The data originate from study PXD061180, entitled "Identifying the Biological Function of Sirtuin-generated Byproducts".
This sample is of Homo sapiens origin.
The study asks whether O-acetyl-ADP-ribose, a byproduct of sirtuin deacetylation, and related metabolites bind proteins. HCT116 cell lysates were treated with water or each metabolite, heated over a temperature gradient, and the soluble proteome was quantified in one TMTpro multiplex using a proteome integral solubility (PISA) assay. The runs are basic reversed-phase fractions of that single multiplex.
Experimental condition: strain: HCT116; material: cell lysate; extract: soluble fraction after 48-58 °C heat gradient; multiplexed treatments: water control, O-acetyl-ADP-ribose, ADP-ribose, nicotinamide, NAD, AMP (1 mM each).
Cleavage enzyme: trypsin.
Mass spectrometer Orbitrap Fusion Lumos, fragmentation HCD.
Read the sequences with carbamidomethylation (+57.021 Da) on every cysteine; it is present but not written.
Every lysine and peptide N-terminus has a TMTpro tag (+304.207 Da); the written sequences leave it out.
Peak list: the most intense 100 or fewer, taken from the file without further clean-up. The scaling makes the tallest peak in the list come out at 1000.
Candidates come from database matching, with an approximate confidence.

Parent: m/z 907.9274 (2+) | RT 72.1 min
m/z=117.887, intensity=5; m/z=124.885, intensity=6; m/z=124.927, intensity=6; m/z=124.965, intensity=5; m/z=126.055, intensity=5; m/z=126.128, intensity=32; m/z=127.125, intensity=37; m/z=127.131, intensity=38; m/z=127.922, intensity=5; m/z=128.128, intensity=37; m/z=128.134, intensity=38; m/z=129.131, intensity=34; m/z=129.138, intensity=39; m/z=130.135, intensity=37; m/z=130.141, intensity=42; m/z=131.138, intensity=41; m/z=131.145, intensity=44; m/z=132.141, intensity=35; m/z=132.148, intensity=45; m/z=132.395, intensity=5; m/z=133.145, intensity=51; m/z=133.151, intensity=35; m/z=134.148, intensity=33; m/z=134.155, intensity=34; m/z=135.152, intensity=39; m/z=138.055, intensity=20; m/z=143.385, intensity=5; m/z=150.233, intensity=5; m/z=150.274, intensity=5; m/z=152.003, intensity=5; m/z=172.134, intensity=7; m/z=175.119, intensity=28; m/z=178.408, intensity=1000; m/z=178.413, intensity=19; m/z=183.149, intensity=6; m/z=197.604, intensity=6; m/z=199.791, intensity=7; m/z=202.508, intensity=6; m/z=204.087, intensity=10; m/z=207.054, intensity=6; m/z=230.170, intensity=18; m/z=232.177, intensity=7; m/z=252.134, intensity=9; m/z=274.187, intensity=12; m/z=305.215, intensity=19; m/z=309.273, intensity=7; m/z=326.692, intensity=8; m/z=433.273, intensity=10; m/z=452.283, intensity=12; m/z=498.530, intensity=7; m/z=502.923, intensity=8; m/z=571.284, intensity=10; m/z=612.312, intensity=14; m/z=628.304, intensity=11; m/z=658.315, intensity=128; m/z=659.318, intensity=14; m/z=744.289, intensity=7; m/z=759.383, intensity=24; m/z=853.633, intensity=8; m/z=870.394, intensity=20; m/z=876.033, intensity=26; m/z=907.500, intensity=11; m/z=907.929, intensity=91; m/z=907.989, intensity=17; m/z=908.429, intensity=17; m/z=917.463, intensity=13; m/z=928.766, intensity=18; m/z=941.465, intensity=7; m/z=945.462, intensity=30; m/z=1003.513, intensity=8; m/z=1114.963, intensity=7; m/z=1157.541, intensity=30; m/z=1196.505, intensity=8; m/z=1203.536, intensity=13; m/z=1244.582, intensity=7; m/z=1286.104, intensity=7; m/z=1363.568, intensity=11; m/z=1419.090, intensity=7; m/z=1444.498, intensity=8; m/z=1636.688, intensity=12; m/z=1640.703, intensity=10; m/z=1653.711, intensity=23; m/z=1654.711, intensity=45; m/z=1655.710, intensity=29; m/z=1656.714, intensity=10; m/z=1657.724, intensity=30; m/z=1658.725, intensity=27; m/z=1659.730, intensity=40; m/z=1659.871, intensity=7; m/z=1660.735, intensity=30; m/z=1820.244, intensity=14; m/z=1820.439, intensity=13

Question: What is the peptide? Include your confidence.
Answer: {"FCFWPDSPSPDR": "99%"}

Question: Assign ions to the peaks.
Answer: 175.119 -> y1+, 571.284 -> y5+, 658.315 -> y6+, 870.394 -> y8+, 1203.536 -> y10+, 1363.568 -> y11+, 452.283 -> b1+, 612.312 -> b2+, 759.383 -> b3+, 945.462 -> b4+, 1157.541 -> b6+, 1244.582 -> b7+, 917.463 -> a4+, 907.929 -> precursor++, 305.215 -> cleaved tag, 126.128 -> reporter ion, 127.125 -> reporter ion, 127.131 -> reporter ion, 128.128 -> reporter ion, 128.134 -> reporter ion, 129.131 -> reporter ion, 129.138 -> reporter ion, 130.135 -> reporter ion, 130.141 -> reporter ion, 131.138 -> reporter ion, 131.145 -> reporter ion, 132.141 -> reporter ion, 132.148 -> reporter ion, 133.145 -> reporter ion, 133.151 -> reporter ion, 134.148 -> reporter ion, 134.155 -> reporter ion, 135.152 -> reporter ion, 659.318 -> y6+ M+1, 908.429 -> precursor++ M+1

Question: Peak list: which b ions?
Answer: b1, b2, b3, b4, b6 and b7.

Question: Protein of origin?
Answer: Zinc finger C3HC-type protein 1 (ZC3HC1, Q86WB0), residues 155 to 166.

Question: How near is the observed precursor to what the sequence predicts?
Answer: The calculated value is m/z 907.9282, and the resulting error is -0.9 ppm.

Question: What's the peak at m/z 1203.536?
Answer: m/z 1203.536 is identified as y10+, representing the last 10 residues (FWPDSPSPDR), charge 1+.